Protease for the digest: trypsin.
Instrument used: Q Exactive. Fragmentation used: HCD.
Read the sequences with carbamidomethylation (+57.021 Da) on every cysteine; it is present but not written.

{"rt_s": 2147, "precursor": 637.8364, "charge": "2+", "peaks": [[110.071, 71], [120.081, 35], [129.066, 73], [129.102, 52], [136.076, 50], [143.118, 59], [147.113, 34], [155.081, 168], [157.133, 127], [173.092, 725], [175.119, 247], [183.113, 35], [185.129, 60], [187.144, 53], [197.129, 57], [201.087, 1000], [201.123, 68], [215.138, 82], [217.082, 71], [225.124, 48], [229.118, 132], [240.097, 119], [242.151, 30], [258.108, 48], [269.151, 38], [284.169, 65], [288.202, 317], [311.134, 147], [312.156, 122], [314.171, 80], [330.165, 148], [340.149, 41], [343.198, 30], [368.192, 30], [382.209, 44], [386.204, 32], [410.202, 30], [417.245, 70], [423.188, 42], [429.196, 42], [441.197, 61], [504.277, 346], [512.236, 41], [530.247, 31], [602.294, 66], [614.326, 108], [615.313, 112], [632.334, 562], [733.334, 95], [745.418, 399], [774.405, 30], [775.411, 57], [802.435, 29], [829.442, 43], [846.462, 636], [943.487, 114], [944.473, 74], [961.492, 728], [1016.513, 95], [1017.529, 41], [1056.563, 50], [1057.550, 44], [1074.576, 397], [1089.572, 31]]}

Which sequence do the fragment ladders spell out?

Precursor m/z 637.8364 at 2+ works out to 1273.658 Da neutral mass.

Reading the y ions from the C-terminus, with water plus a proton (19.018) as the start:
y1 175.119: +156.101 = R
y2 288.202: +113.083 = L/I
y3 417.245: +129.043 = E
y4 504.277: +87.032 = S
y5 632.334: +128.057 = Q
y6 745.418: +113.084 = L/I
y7 846.462: +101.044 = T
y8 961.492: +115.030 = D
y9 1074.576: +113.084 = L/I
MH+ minus the last y ion: 200.09 = a gap (could be A + E, in either order)

b ladder as read from the N-terminus, with a proton (1.007) as the base:
b2 201.087: +200.080 = a gap (could be A + E, in either order)
b3 314.171: +113.084 = L/I
b4 429.196: +115.025 = D
b5 530.247: +101.051 = T

Partial sequence: <gap 200.080>LDTLQSELR. L = Leu or Ile.

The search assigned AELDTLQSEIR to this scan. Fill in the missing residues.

Gap 200.080 -> AE (200.080)
Peptide mass: 1273.651 Da (calculated).

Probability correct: 99%
Identified fragments: 173.092 is a2+; 175.119 is y1+; 187.144 is int. TL-CO; 197.129 is int. TL-H2O; 201.087 is b2+; 201.123 is int. LD-CO; 215.138 is int. TL; 217.082 is int. DT; 229.118 is int. LD; 242.151 is int. LQ; 288.202 is y2+; 312.156 is int. LDT-H2O; 314.171 is b3+; 330.165 is int. LDT; 343.198 is int. TLQ; 417.245 is y3+; 429.196 is b4+; 504.277 is y4+; 512.236 is b5-H2O+; 530.247 is b5+; 614.326 is y5-H2O+; 615.313 is y5-NH3+; 632.334 is y5+; 745.418 is y6+; 829.442 is y7-NH3+; 846.462 is y7+; 943.487 is y8-H2O+; 944.473 is y8-NH3+; 961.492 is y8+; 1056.563 is y9-H2O+; 1057.550 is y9-NH3+; 1074.576 is y9+